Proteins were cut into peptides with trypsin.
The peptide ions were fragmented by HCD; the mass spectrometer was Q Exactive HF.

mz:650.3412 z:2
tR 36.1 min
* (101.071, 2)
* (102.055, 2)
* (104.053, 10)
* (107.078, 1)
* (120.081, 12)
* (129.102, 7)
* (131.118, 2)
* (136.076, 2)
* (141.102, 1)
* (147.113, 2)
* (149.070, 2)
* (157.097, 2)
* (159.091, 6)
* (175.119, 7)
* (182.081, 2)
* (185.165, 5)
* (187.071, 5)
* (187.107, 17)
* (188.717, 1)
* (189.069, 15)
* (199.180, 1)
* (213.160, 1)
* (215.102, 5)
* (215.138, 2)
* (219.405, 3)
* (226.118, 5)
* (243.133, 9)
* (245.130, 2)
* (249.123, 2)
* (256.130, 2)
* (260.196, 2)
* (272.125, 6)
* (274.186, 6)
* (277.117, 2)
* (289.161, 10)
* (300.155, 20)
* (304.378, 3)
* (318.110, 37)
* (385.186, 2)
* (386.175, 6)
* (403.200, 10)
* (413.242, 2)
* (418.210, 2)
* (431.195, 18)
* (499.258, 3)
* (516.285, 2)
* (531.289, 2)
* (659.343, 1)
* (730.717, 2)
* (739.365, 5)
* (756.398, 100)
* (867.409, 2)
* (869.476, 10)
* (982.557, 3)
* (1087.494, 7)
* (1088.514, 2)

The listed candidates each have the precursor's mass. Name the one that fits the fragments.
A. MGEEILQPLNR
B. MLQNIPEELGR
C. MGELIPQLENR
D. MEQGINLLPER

Option C. For the b and y ions, the match counts are 5 for A, 2 for B, 11 for C and 1 for D.

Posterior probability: 99%
Fragment matches:
immonium Q	101.071
immonium E	102.055
immonium M	104.053
y1	175.119
internal GE	187.071
b2	189.069
internal EL-28	215.138
internal PQ	226.118
internal EL	243.133
y2	289.161
internal GEL	300.155
b3	318.110
a4	403.200
internal GELI	413.242
y3	418.210
b4	431.195
y4	531.289
y5	659.343
y6-17	739.365
y6	756.398
y7	869.476
y8	982.557